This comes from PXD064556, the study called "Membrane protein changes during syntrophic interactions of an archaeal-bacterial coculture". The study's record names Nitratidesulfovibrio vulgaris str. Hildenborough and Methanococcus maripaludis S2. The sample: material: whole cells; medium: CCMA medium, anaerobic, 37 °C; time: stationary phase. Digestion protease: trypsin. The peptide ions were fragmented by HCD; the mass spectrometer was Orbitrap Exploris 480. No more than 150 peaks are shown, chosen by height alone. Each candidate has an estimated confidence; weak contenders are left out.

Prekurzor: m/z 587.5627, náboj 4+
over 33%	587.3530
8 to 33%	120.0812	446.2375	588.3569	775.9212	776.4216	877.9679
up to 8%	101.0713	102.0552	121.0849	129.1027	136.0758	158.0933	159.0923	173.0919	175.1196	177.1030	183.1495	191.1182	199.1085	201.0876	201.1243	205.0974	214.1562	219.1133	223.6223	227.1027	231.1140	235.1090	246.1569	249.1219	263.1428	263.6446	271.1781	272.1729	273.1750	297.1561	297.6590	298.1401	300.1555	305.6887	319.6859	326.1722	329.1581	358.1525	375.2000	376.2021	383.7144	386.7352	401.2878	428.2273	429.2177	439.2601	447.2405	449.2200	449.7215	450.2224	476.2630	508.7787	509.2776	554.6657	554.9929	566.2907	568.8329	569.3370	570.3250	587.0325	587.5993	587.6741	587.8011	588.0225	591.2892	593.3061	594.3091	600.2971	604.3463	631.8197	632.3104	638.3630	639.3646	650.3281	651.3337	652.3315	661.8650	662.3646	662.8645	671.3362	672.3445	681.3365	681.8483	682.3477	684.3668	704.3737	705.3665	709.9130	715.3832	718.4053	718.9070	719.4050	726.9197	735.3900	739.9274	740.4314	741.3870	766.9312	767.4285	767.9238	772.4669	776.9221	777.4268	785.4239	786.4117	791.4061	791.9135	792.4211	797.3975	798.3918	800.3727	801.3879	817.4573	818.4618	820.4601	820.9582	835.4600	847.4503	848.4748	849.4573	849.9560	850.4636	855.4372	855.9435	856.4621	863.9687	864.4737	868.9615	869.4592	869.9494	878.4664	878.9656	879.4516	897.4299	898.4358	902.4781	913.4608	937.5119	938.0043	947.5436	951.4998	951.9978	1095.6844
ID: DGRVPLQTLRADIDFGFAEAR
P(correct): 0.99
Molecular formula: C103H163N31O32 | Bond coverage: 16 of 20 | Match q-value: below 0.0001 | Source protein: Small ribosomal subunit protein uS3 (rpsC, Q72CH4) | Taxon: Nitratidesulfovibrio vulgaris | Observed mass: 2346.222 Da | Order not fixed by the main ion series: D1-R3, T8-R10
Fragment matches: imm(Q) (101.07) | imm(E) (102.06) | imm(F) (120.08) | imm(F) isotope (121.08) | y1-NH3 (158.09) | internal-AE-CO (173.09) | y1 (175.12) | internal-FG-CO (177.10) | internal-FA-CO (191.12) | internal-AE (201.09) | internal-FG (205.10) | internal-FA (219.11) | y4²⁺ (223.62) | y2 (246.16) | b5²⁺ (263.14) | b5²⁺ isotope (263.64) | y5²⁺ (297.16) | y5²⁺ isotope (297.66) | internal-ADI (300.16) | b6²⁺ (319.69) | b3 (329.16) | y3 (375.20) | y3 isotope (376.20) | b7²⁺ (383.71) | b4 (428.23) | y4 (446.24) | y4 isotope (447.24) | b10²⁺ (568.83) | y5 (593.31) | y5 isotope (594.31) | b11²⁺ (604.35) | b6 (638.36) | b6 isotope (639.36) | y6 (650.33) | y6 isotope (651.33) | y6 2nd isotope (652.33) | b12²⁺ (661.87) | b12²⁺ isotope (662.36) | b12²⁺ 2nd isotope (662.86) | b13²⁺ (718.41) | b13²⁺ isotope (718.91) | b13²⁺ 2nd isotope (719.41) | b14²⁺ (775.92) | b14²⁺ isotope (776.42) | b14²⁺ 2nd isotope (776.92) | b14²⁺ 3rd isotope (777.43) | y14²⁺ (791.41) | y14²⁺ isotope (791.91) | y14²⁺ 2nd isotope (792.42) | y7 (797.40) | b15²⁺ (849.46) | b15²⁺ isotope (849.96) | b15²⁺ 2nd isotope (850.46) | y15²⁺ (855.44) | y15²⁺ isotope (855.94) | b16-H2O²⁺ (868.96) | b16-H2O²⁺ isotope (869.46) | b16²⁺ (877.97) | b16²⁺ isotope (878.47) | b16²⁺ 2nd isotope (878.97) | b17²⁺ (951.50) | b17²⁺ isotope (952.00)